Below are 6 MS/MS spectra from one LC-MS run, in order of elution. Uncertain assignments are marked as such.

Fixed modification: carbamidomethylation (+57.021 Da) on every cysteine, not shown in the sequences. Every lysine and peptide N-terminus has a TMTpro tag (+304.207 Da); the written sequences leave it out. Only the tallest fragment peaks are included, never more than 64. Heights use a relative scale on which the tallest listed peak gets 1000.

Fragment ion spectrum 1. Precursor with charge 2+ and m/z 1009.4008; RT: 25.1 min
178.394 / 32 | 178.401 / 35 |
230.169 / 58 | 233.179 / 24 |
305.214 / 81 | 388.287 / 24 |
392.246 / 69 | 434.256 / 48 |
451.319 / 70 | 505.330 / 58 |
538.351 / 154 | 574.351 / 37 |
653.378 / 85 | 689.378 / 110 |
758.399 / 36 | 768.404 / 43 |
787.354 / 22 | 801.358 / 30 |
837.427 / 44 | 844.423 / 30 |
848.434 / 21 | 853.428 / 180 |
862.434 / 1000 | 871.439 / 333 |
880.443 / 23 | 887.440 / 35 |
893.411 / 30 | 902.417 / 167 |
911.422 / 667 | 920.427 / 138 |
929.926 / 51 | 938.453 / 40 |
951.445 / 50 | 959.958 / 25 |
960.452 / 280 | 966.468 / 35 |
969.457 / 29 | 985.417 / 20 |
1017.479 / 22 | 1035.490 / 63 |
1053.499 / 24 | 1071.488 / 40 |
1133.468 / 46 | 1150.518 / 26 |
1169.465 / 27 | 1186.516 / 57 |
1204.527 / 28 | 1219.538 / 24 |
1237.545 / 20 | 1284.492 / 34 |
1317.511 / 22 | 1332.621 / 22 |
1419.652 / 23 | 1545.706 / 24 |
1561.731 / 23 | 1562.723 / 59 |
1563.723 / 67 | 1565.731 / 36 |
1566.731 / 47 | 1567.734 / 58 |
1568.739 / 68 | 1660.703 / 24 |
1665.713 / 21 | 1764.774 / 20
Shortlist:
* SLS[Phospho]DS[Phospho]ES[Phospho]DDSK	0.99
Peak assignments:
178.394 / 32 [?] | 178.401 / 35 [?] |
230.169 / 58 [?] | 233.179 / 24 [?] |
305.214 / 81 [whole tag] | 388.287 / 24 [?] |
392.246 / 69 [b1] | 434.256 / 48 [?] |
451.319 / 70 [y1] | 505.330 / 58 [b2] |
538.351 / 154 [y2] | 574.351 / 37 [b3-H3PO4] |
653.378 / 85 [y3] | 689.378 / 110 [b4-H3PO4] |
758.399 / 36 [?] | 768.404 / 43 [y4] |
787.354 / 22 [b4] | 801.358 / 30 [?] |
837.427 / 44 [y5-H3PO4] | 844.423 / 30 [?] |
848.434 / 21 [?] | 853.428 / 180 [?] |
862.434 / 1000 [?] | 871.439 / 333 [?] |
880.443 / 23 [?] | 887.440 / 35 [?] |
893.411 / 30 [?] | 902.417 / 167 [?] |
911.422 / 667 [?] | 920.427 / 138 [?] |
929.926 / 51 [?] | 938.453 / 40 [?] |
951.445 / 50 [?] | 959.958 / 25 [?] |
960.452 / 280 [?] | 966.468 / 35 [y6-H3PO4] |
969.457 / 29 [?] | 985.417 / 20 [b6-H3PO4] |
1017.479 / 22 [?] | 1035.490 / 63 [?] |
1053.499 / 24 [?] | 1071.488 / 40 [?] |
1133.468 / 46 [y7-H3PO4] | 1150.518 / 26 [?] |
1169.465 / 27 [?] | 1186.516 / 57 [?] |
1204.527 / 28 [?] | 1219.538 / 24 [?] |
1237.545 / 20 [?] | 1284.492 / 34 [?] |
1317.511 / 22 [?] | 1332.621 / 22 [?] |
1419.652 / 23 [?] | 1545.706 / 24 [?] |
1561.731 / 23 [?] | 1562.723 / 59 [?] |
1563.723 / 67 [?] | 1565.731 / 36 [?] |
1566.731 / 47 [?] | 1567.734 / 58 [?] |
1568.739 / 68 [?] | 1660.703 / 24 [?] |
1665.713 / 21 [?] | 1764.774 / 20 [?]

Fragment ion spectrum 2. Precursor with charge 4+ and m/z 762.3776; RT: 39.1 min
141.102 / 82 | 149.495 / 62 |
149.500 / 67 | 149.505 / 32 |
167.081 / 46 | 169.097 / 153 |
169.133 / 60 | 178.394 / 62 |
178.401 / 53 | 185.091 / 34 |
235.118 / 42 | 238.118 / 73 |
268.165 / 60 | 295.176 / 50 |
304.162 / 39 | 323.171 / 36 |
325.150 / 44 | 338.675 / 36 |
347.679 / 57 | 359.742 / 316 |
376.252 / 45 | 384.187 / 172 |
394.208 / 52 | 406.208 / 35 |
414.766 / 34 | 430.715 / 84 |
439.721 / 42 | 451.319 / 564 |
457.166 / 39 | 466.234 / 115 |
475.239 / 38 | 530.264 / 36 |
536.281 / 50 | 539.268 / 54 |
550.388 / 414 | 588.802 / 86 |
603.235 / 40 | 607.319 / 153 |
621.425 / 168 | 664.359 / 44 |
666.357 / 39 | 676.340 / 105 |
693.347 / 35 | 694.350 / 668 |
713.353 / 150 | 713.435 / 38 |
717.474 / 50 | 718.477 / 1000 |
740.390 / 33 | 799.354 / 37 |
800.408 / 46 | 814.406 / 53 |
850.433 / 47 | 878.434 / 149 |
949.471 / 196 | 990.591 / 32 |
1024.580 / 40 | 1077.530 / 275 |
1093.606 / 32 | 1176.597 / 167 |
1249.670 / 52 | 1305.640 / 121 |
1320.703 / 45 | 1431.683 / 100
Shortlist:
* ACASPSAQVEGS[Phospho]PVAGSDGSQPAVK picked at isotope +1	0.99
Peak assignments:
141.102 / 82 [internal PA-CO] | 149.495 / 62 [?] |
149.500 / 67 [?] | 149.505 / 32 [?] |
167.081 / 46 [internal SP-H2O] | 169.097 / 153 [internal PA] |
169.133 / 60 [?] | 178.394 / 62 [?] |
178.401 / 53 [?] | 185.091 / 34 [internal SP] |
235.118 / 42 [?] | 238.118 / 73 [?] |
268.165 / 60 [internal PVA] | 295.176 / 50 [?] |
304.162 / 39 [?] | 323.171 / 36 [?] |
325.150 / 44 [?] | 338.675 / 36 [?] |
347.679 / 57 [?] | 359.742 / 316 [y4²⁺] |
376.252 / 45 [b1] | 384.187 / 172 [internal PSAQ] |
394.208 / 52 [?] | 406.208 / 35 [?] |
414.766 / 34 [?] | 430.715 / 84 [?] |
439.721 / 42 [?] | 451.319 / 564 [y1] |
457.166 / 39 [?] | 466.234 / 115 [?] |
475.239 / 38 [?] | 530.264 / 36 [?] |
536.281 / 50 [b2] | 539.268 / 54 [?] |
550.388 / 414 [y2] | 588.802 / 86 [?] |
603.235 / 40 [?] | 607.319 / 153 [b3] |
621.425 / 168 [y3] | 664.359 / 44 [?] |
666.357 / 39 [a4] | 676.340 / 105 [b4-H2O] |
693.347 / 35 [?] | 694.350 / 668 [b4] |
713.353 / 150 [?] | 713.435 / 38 [?] |
717.474 / 50 [?] | 718.477 / 1000 [y4] |
740.390 / 33 [?] | 799.354 / 37 [?] |
800.408 / 46 [?] | 814.406 / 53 [?] |
850.433 / 47 [?] | 878.434 / 149 [b6] |
949.471 / 196 [b7] | 990.591 / 32 [y7] |
1024.580 / 40 [?] | 1077.530 / 275 [b8] |
1093.606 / 32 [?] | 1176.597 / 167 [b9] |
1249.670 / 52 [y10] | 1305.640 / 121 [b10] |
1320.703 / 45 [y11] | 1431.683 / 100 [b12-H3PO4]

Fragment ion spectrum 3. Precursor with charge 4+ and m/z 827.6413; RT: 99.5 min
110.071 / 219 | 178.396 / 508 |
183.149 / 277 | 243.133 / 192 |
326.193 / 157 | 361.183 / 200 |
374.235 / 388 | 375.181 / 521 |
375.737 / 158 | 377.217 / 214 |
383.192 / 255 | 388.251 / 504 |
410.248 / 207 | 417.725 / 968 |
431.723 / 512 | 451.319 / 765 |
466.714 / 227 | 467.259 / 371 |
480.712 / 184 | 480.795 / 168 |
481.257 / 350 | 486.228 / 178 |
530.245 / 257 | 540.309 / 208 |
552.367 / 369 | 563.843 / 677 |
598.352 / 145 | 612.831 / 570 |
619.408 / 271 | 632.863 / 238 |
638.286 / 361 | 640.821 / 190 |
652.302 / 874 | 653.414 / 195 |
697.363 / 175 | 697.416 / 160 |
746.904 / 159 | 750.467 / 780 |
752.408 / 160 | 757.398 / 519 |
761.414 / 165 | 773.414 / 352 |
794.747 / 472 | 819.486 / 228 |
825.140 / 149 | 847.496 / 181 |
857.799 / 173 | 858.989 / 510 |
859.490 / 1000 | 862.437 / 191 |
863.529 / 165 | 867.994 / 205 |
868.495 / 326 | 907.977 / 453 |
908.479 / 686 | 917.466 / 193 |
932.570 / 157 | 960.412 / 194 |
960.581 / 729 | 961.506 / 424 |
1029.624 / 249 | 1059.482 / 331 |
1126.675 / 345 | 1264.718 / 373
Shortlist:
* T[Phospho]PS[Phospho]PLVLEGTIEQSS[Phospho]PPLS[Phospho]PTTK	0.60
* T[Phospho]PS[Phospho]PLVLEGT[Phospho]IEQSSPPLS[Phospho]PTTK	0.20
* T[Phospho]PS[Phospho]PLVLEGTIEQS[Phospho]SPPLS[Phospho]PTTK	0.15
The site of the modification is ambiguous.
Peak assignments (top candidate):
110.071 / 219 [?] | 178.396 / 508 [?] |
183.149 / 277 [?] | 243.133 / 192 [?] |
326.193 / 157 [?] | 361.183 / 200 [?] |
374.235 / 388 [?] | 375.181 / 521 [?] |
375.737 / 158 [y4²⁺] | 377.217 / 214 [?] |
383.192 / 255 [?] | 388.251 / 504 [?] |
410.248 / 207 [y5-H3PO4²⁺] | 417.725 / 968 [?] |
431.723 / 512 [?] | 451.319 / 765 [y1] |
466.714 / 227 [?] | 467.259 / 371 [?] |
480.712 / 184 [?] | 480.795 / 168 [?] |
481.257 / 350 [?] | 486.228 / 178 [b1] |
530.245 / 257 [?] | 540.309 / 208 [?] |
552.367 / 369 [y2] | 563.843 / 677 [y8-H3PO4²⁺] |
598.352 / 145 [?] | 612.831 / 570 [y8²⁺] |
619.408 / 271 [?] | 632.863 / 238 [?] |
638.286 / 361 [?] | 640.821 / 190 [?] |
652.302 / 874 [b3-H3PO4] | 653.414 / 195 [y3] |
697.363 / 175 [?] | 697.416 / 160 [?] |
746.904 / 159 [?] | 750.467 / 780 [y4] |
752.408 / 160 [?] | 757.398 / 519 [?] |
761.414 / 165 [?] | 773.414 / 352 [?] |
794.747 / 472 [?] | 819.486 / 228 [y5-H3PO4] |
825.140 / 149 [?] | 847.496 / 181 [?] |
857.799 / 173 [?] | 858.989 / 510 [?] |
859.490 / 1000 [?] | 862.437 / 191 [b5-H3PO4] |
863.529 / 165 [?] | 867.994 / 205 [?] |
868.495 / 326 [?] | 907.977 / 453 [?] |
908.479 / 686 [?] | 917.466 / 193 [y5] |
932.570 / 157 [y6-H3PO4] | 960.412 / 194 [b5] |
960.581 / 729 [?] | 961.506 / 424 [b6-H3PO4] |
1029.624 / 249 [y7-H3PO4] | 1059.482 / 331 [b6] |
1126.675 / 345 [y8-H3PO4] | 1264.718 / 373 [?]

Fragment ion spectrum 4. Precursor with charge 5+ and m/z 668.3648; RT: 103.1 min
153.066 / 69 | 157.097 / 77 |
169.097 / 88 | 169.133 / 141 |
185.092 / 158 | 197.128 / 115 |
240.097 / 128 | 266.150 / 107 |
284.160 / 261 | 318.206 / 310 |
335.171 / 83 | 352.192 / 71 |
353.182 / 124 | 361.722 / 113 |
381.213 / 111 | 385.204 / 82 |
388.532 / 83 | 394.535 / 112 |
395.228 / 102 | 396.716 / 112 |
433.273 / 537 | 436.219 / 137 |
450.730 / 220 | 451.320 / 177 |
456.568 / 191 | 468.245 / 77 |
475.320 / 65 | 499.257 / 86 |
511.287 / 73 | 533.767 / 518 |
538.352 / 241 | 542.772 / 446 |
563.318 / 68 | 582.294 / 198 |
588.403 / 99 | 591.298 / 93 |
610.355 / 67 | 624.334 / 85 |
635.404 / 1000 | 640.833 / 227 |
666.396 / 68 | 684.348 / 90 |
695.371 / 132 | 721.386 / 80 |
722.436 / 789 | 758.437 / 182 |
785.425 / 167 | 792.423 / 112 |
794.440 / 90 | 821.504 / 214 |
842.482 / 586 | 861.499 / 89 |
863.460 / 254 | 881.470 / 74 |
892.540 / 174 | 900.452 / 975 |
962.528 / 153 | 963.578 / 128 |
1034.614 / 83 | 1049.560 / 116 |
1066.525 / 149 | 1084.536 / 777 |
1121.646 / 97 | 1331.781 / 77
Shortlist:
* QPS[Dehydrated]WDPSPVSSTVPAPSPLSAAAVSPSK	0.85
Peak assignments:
153.066 / 69 [?] | 157.097 / 77 [internal PS-CO] |
169.097 / 88 [internal PA] | 169.133 / 141 [internal PV-CO] |
185.092 / 158 [internal PS] | 197.128 / 115 [internal PV] |
240.097 / 128 [?] | 266.150 / 107 [internal PAP] |
284.160 / 261 [internal SPV] | 318.206 / 310 [y3²⁺] |
335.171 / 83 [?] | 352.192 / 71 [?] |
353.182 / 124 [internal PAPS] | 361.722 / 113 [y4²⁺] |
381.213 / 111 [internal PSPV] | 385.204 / 82 [?] |
388.532 / 83 [?] | 394.535 / 112 [?] |
395.228 / 102 [internal PSPL] | 396.716 / 112 [?] |
433.273 / 537 [b1] | 436.219 / 137 [?] |
450.730 / 220 [?] | 451.320 / 177 [y1] |
456.568 / 191 [?] | 468.245 / 77 [internal PSPVS] |
475.320 / 65 [?] | 499.257 / 86 [?] |
511.287 / 73 [internal PLSAAA] | 533.767 / 518 [?] |
538.352 / 241 [y2] | 542.772 / 446 [?] |
563.318 / 68 [internal PAPSPL] | 582.294 / 198 [?] |
588.403 / 99 [?] | 591.298 / 93 [?] |
610.355 / 67 [?] | 624.334 / 85 [?] |
635.404 / 1000 [y3] | 640.833 / 227 [?] |
666.396 / 68 [y11²⁺] | 684.348 / 90 [?] |
695.371 / 132 [?] | 721.386 / 80 [?] |
722.436 / 789 [y4] | 758.437 / 182 [y13²⁺] |
785.425 / 167 [b4] | 792.423 / 112 [?] |
794.440 / 90 [?] | 821.504 / 214 [y5] |
842.482 / 586 [y15²⁺] | 861.499 / 89 [?] |
863.460 / 254 [?] | 881.470 / 74 [?] |
892.540 / 174 [y6] | 900.452 / 975 [b5] |
962.528 / 153 [?] | 963.578 / 128 [y7] |
1034.614 / 83 [y8] | 1049.560 / 116 [?] |
1066.525 / 149 [b7-H2O] | 1084.536 / 777 [b7] |
1121.646 / 97 [y9] | 1331.781 / 77 [y11]

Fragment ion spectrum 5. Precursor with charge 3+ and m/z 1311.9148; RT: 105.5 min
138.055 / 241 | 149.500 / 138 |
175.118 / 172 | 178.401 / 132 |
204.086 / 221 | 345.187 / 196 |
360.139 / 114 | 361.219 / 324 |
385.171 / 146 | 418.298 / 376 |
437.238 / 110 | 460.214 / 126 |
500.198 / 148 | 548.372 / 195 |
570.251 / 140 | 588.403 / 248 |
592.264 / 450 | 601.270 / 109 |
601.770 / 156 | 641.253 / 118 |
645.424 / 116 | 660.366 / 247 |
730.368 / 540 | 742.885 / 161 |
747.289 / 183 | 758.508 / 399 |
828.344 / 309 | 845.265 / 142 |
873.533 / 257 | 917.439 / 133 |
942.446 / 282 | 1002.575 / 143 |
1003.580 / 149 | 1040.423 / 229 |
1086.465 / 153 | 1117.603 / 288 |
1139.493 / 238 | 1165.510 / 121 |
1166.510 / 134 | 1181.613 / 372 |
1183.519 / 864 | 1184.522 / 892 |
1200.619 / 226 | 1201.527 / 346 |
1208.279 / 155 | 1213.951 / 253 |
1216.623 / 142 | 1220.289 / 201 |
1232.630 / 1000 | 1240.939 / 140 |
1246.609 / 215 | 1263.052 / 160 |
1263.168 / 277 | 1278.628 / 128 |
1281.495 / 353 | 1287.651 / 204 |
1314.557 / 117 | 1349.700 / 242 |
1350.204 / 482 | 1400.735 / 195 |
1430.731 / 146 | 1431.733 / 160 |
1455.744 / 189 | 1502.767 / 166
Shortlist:
* LGLGIDEDDPTADDTSAAVTEEMPPLEGDDDTS[Phospho]R picked at isotope +2	0.65
* LGLGIDEDDPTADDTSAAVTEEMPPLEGDDDT[Phospho]SR picked at isotope +2	0.25
The site of the modification is ambiguous.
Peak assignments (top candidate):
138.055 / 241 [?] | 149.500 / 138 [?] |
175.118 / 172 [y1] | 178.401 / 132 [?] |
204.086 / 221 [?] | 345.187 / 196 [y3-H3PO4] |
360.139 / 114 [internal TEE] | 361.219 / 324 [?] |
385.171 / 146 [internal DPTA] | 418.298 / 376 [b1] |
437.238 / 110 [internal PPLE] | 460.214 / 126 [y4-H3PO4] |
500.198 / 148 [internal PTADD] | 548.372 / 195 [?] |
570.251 / 140 [?] | 588.403 / 248 [b3] |
592.264 / 450 [y11-H3PO4²⁺] | 601.270 / 109 [?] |
601.770 / 156 [?] | 641.253 / 118 [y11²⁺] |
645.424 / 116 [b4] | 660.366 / 247 [?] |
730.368 / 540 [?] | 742.885 / 161 [?] |
747.289 / 183 [y7-H3PO4] | 758.508 / 399 [b5] |
828.344 / 309 [?] | 845.265 / 142 [y7] |
873.533 / 257 [b6] | 917.439 / 133 [?] |
942.446 / 282 [?] | 1002.575 / 143 [b7] |
1003.580 / 149 [b7 M+1] | 1040.423 / 229 [?] |
1086.465 / 153 [y10-H3PO4] | 1117.603 / 288 [b8] |
1139.493 / 238 [?] | 1165.510 / 121 [?] |
1166.510 / 134 [?] | 1181.613 / 372 [?] |
1183.519 / 864 [y11-H3PO4] | 1184.522 / 892 [y11-H3PO4 M+1] |
1200.619 / 226 [?] | 1201.527 / 346 [?] |
1208.279 / 155 [?] | 1213.951 / 253 [?] |
1216.623 / 142 [?] | 1220.289 / 201 [?] |
1232.630 / 1000 [b9] | 1240.939 / 140 [?] |
1246.609 / 215 [?] | 1263.052 / 160 [?] |
1263.168 / 277 [?] | 1278.628 / 128 [?] |
1281.495 / 353 [y11] | 1287.651 / 204 [?] |
1314.557 / 117 [y12-H3PO4] | 1349.700 / 242 [?] |
1350.204 / 482 [?] | 1400.735 / 195 [?] |
1430.731 / 146 [b11] | 1431.733 / 160 [b11 M+1] |
1455.744 / 189 [?] | 1502.767 / 166 [?]

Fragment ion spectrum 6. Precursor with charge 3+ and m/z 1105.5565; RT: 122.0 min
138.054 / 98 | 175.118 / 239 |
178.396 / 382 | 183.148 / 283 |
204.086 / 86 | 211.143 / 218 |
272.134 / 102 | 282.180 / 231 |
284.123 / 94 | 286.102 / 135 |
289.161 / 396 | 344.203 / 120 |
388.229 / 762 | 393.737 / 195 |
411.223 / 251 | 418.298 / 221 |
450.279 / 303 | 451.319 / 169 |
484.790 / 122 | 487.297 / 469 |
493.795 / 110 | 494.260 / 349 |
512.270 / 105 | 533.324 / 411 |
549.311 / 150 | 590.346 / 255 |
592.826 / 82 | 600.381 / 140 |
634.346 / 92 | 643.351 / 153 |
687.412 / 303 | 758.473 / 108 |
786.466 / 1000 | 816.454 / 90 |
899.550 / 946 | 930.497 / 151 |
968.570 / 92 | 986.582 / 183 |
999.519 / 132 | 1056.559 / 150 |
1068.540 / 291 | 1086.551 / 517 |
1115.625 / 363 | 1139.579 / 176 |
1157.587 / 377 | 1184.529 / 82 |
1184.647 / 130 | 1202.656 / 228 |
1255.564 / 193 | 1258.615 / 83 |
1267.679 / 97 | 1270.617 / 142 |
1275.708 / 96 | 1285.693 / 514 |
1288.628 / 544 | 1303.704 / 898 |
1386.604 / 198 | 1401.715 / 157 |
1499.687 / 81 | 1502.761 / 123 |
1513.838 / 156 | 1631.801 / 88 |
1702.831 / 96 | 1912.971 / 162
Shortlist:
* IDGPVISESTPIAETIMASS[Phospho]NESLVVNR picked at isotope +1	0.95
Peak assignments:
138.054 / 98 [?] | 175.118 / 239 [y1] |
178.396 / 382 [?] | 183.148 / 283 [internal PI-CO] |
204.086 / 86 [?] | 211.143 / 218 [internal PI] |
272.134 / 102 [y2-NH3] | 282.180 / 231 [internal PIA] |
284.123 / 94 [?] | 286.102 / 135 [?] |
289.161 / 396 [y2] | 344.203 / 120 [?] |
388.229 / 762 [y3] | 393.737 / 195 [?] |
411.223 / 251 [internal PIAE] | 418.298 / 221 [b1] |
450.279 / 303 [?] | 451.319 / 169 [?] |
484.790 / 122 [?] | 487.297 / 469 [y4] |
493.795 / 110 [?] | 494.260 / 349 [?] |
512.270 / 105 [internal PIAET] | 533.324 / 411 [b2] |
549.311 / 150 [?] | 590.346 / 255 [b3] |
592.826 / 82 [?] | 600.381 / 140 [y5] |
634.346 / 92 [?] | 643.351 / 153 [?] |
687.412 / 303 [?] | 758.473 / 108 [a5] |
786.466 / 1000 [b5] | 816.454 / 90 [y7] |
899.550 / 946 [b6] | 930.497 / 151 [y8] |
968.570 / 92 [b7-H2O] | 986.582 / 183 [b7] |
999.519 / 132 [y9-H3PO4] | 1056.559 / 150 [?] |
1068.540 / 291 [?] | 1086.551 / 517 [y10-H3PO4] |
1115.625 / 363 [b8] | 1139.579 / 176 [?] |
1157.587 / 377 [y11-H3PO4] | 1184.529 / 82 [y10] |
1184.647 / 130 [b9-H2O] | 1202.656 / 228 [b9] |
1255.564 / 193 [y11] | 1258.615 / 83 [?] |
1267.679 / 97 [?] | 1270.617 / 142 [?] |
1275.708 / 96 [a10] | 1285.693 / 514 [b10-H2O] |
1288.628 / 544 [y12-H3PO4] | 1303.704 / 898 [b10] |
1386.604 / 198 [y12] | 1401.715 / 157 [y13-H3PO4] |
1499.687 / 81 [y13] | 1502.761 / 123 [y14-H3PO4] |
1513.838 / 156 [b12] | 1631.801 / 88 [y15-H3PO4] |
1702.831 / 96 [y16-H3PO4] | 1912.971 / 162 [y18-H3PO4]

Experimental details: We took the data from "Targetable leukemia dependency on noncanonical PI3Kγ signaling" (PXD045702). Material from Homo sapiens was analysed. Recorded for this sample: extract: phosphopeptide enrichment (Fe-NTA). The proteins had been digested by trypsin. Acquisition: HCD on Orbitrap Fusion Lumos.